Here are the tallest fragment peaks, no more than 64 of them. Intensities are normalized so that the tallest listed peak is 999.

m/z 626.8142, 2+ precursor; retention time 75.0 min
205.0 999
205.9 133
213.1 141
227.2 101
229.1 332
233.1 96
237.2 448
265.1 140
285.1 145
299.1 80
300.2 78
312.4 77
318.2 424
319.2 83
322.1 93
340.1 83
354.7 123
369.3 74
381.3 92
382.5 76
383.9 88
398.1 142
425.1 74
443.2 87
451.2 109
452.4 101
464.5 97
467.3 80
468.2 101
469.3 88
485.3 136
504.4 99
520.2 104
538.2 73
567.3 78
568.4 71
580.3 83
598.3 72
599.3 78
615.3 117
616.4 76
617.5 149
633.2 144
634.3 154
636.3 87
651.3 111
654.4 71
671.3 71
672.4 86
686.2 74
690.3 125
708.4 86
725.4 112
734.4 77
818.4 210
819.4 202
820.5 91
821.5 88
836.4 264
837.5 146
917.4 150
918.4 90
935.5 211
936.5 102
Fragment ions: 205.0 -> y1, 237.2 -> a2, 265.1 -> b2, 318.2 -> y2, 322.1 -> b3, 451.2 -> b4, 520.2 -> b5-H2O, 538.2 -> b5, 633.2 -> b6-H2O, 651.3 -> b6, 690.3 -> b7-H2O, 708.4 -> b7, 818.4 -> b8-H2O, 836.4 -> b8, 837.5 -> b8 M+1, 917.4 -> b9-H2O, 935.5 -> b9, 936.5 -> b9 M+1
Candidate: TYGESLGQVLW
Chance of being right: 99%
Could also be: n/a
PTMs: none; Monoisotopic mass: 1251.6136 Da; Bond coverage: 9 of 10; Neutral mass: 1251.614 Da; Order not fixed by the main ion series: T1-Y2

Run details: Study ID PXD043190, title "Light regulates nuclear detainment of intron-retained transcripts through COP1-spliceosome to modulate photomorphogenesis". Sample: Arabidopsis thaliana. The enzyme used for digestion was trypsin. Acquisition details: instrument Orbitrap Fusion, fragmentation HCD. Fragment tolerance: 0.5 m/z.